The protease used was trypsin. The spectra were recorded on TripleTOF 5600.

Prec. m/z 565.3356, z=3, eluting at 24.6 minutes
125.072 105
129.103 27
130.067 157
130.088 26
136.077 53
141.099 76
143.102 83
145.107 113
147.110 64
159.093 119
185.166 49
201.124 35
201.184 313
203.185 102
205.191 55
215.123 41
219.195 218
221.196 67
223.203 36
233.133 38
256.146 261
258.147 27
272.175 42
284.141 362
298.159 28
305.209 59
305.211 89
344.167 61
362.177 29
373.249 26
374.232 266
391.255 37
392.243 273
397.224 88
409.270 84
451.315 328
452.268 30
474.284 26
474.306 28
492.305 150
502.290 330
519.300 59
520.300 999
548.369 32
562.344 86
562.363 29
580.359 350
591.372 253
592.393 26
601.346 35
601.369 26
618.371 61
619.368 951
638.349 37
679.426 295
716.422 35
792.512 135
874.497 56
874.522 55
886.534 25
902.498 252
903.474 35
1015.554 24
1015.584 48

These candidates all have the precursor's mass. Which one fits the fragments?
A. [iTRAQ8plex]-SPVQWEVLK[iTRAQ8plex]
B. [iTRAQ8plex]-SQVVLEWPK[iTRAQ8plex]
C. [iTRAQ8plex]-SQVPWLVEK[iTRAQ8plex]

Option C. Matches among the b and y ions: 5 for A, 5 for B and 10 for C.

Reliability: near certain
Annotation: 159.09 is imm W | 284.14 is int. PW | 305.21 is cleaved tag | 392.24 is b1 | 397.22 is int. PWL | 451.32 is y1 | 492.31 is a2 | 502.29 is b2-H2O | 520.30 is b2 | 562.34 is y2-H2O | 580.36 is y2 | 591.37 is a3 | 619.37 is b3 | 679.43 is y3 | 716.42 is b4 | 792.51 is y4 | 902.50 is b5 | 1015.58 is b6